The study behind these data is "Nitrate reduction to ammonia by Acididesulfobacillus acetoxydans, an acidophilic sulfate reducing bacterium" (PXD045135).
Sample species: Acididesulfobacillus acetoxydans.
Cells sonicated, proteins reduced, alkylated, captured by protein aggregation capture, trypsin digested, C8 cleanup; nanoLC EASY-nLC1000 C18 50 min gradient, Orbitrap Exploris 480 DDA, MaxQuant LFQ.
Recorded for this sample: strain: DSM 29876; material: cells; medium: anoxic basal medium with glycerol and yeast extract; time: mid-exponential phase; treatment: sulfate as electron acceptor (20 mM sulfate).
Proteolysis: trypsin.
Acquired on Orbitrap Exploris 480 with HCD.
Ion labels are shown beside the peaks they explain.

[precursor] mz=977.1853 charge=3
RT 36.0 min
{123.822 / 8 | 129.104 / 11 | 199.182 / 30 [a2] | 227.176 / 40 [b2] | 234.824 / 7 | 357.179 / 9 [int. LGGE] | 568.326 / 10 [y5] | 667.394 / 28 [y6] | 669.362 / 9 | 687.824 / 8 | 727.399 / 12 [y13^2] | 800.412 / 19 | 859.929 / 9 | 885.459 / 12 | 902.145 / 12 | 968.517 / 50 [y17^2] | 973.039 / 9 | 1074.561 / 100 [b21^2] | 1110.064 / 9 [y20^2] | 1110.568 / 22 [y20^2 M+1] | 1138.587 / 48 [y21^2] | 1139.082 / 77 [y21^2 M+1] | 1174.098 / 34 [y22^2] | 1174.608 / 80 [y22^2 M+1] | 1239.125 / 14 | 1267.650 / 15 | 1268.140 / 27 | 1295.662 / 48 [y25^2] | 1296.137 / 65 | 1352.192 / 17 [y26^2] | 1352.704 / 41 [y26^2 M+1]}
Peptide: LLLGGEAGAPDGYYVRPTIFGDVPPQAR
Confidence: highly likely, 90%
Modified residues: none
Molecular formula: C134H205N35O39
Error: +7.1 ppm
Protein match: L-glutamate gamma-semialdehyde dehydrogenase (DEACI_1914, A0A8S0X513)
Stretches of unproven order: G4-E6, A9-D11, G12-V15, R16-G21, P24-R28